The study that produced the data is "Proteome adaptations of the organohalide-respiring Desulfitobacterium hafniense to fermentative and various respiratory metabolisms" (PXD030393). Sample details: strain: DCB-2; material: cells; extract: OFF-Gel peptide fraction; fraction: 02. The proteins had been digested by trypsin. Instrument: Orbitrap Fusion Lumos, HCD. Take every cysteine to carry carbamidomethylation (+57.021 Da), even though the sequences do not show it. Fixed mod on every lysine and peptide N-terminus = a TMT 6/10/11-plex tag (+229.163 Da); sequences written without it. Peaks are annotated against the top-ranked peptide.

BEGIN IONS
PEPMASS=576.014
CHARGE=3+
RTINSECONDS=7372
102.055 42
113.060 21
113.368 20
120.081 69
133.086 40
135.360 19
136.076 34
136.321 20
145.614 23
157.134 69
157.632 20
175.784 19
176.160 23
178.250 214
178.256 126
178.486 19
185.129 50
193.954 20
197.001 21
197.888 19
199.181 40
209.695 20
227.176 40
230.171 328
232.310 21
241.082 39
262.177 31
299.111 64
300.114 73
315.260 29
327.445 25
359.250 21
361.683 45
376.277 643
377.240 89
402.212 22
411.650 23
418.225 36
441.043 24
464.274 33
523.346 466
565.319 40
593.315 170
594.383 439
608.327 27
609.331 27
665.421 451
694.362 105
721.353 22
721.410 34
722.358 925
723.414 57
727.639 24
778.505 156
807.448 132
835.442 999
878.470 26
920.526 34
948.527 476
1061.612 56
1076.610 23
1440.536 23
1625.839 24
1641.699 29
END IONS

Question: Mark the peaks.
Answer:
102.055 → imm(E)
120.081 → imm(F)
157.134 → int LA-28
185.129 → int LA
199.181 → int LI-28
227.176 → int LI
230.171 → tag ion
262.177 → y2(2+)
359.250 → y1-17
376.277 → y1
377.240 → b1
464.274 → b2
523.346 → y2
565.319 → a3
593.315 → b3
594.383 → y3
665.421 → y4
694.362 → a4
722.358 → b4
778.505 → y5
807.448 → a5
835.442 → b5
920.526 → a6
948.527 → b6
1061.612 → b7

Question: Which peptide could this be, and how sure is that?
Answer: FSEELILAAFK, probability 0.99

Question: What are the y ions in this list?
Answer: y1, y2, y3, y4 and y5.